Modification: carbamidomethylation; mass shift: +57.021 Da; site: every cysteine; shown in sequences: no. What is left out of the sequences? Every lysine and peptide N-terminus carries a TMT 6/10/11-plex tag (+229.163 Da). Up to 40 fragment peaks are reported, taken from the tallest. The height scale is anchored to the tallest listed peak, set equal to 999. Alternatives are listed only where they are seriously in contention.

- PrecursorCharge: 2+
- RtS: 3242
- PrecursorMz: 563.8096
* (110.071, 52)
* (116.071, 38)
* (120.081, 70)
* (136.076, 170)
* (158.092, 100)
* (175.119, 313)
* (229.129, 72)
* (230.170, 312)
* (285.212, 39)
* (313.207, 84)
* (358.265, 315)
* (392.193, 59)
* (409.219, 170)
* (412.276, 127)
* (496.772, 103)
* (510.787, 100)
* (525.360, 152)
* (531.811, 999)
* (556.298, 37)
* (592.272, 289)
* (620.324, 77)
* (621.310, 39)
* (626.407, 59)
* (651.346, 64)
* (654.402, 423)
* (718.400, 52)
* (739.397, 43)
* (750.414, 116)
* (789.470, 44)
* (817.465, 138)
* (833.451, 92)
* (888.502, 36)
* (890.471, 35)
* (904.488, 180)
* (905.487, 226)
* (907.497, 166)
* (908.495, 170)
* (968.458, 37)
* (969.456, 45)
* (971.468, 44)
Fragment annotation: 175.119 [y1]; 409.219 [y3]; 651.346 [y5]; 750.414 [y6]; 718.400 [b4]; 158.092 [y1-17]; 229.129 [y2-17]; 392.193 [y3-17]; 412.276 [b2-64]; 525.360 [b3-64]; 654.402 [b4-64]; 817.465 [b5-64]; 888.502 [b6-64]; 531.811 [prec-64(2+)]; 136.076 [immonium Y]; 230.170 [whole tag]
Best candidate: M(+15.99)VLEYAR, probability 99%
Monoisotopic mass: 1125.6055 Da; Precursor mass error: -0.8 ppm; Cleavages seen: 4 of 6; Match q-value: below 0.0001; Species: Mus musculus; Observed mass: 1125.605 Da; Stretches of unproven order: L3-E4, Y5-A6

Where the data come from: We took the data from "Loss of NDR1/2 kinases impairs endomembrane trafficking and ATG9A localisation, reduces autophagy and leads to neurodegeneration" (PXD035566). The sample under study is from Mus musculus. The sample: strain: C57BL/6J background; material: hippocampus; time: postnatal day 20; extract: total proteome (phospho-enrichment flow-through), high-pH reversed-phase fraction; tmt mix: 5 control and 5 Ndr1/2 double knockout hippocampi; fraction: high-pH fraction 4. Protein cleavage by trypsin. Instrument used: Orbitrap Eclipse. Fragmentation used: HCD.